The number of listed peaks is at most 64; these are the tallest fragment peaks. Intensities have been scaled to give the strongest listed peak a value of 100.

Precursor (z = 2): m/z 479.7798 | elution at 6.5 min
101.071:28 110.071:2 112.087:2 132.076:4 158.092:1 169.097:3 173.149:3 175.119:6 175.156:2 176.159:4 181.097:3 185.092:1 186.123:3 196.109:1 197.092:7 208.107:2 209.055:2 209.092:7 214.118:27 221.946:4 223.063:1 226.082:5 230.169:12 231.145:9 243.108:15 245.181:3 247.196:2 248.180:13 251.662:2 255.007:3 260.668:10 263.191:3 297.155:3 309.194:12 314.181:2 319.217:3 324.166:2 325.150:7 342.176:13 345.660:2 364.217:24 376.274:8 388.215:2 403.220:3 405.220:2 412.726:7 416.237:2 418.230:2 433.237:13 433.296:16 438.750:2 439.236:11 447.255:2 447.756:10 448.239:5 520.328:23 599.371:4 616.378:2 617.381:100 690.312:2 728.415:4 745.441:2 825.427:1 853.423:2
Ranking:
1. VNQPSGK[TMT6plex] - very strong
PTMs: a TMT 6/10/11-plex tag on K7; Cleavages seen: 5 of 6; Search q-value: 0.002; From protein: Dissimilatory-type sulfite reductase subunit alpha (dsrA, A0A6P1ZMT0); Location: 102-108; Organism: Oceanidesulfovibrio marinus
What each peak is:
- 617.381: y4
- 101.071: Q immonium
- 214.118: b2
- 364.217: y5-H2O++
- 520.328: y3
- 433.296: y2
- 243.108: internal NQ
- 342.176: b3
- 309.194: y4++
- 230.169: whole tag
- 376.274: y1
- 197.092: b2-NH3
- 325.150: b3-NH3
- 728.415: y5-NH3
- 599.371: y4-H2O
- 186.123: a2
- 314.181: a3
- 324.166: b3-H2O
- 745.441: y5
- 185.092: internal PS
- 196.109: b2-H2O

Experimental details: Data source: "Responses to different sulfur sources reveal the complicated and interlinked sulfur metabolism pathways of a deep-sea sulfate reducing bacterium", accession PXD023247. Source species: Oceanidesulfovibrio marinus. The sample: run type: fraction series; strain: CS1; material: cells. The protease here was trypsin. Spectra were acquired by HCD fragmentation; the instrument was Q Exactive Plus.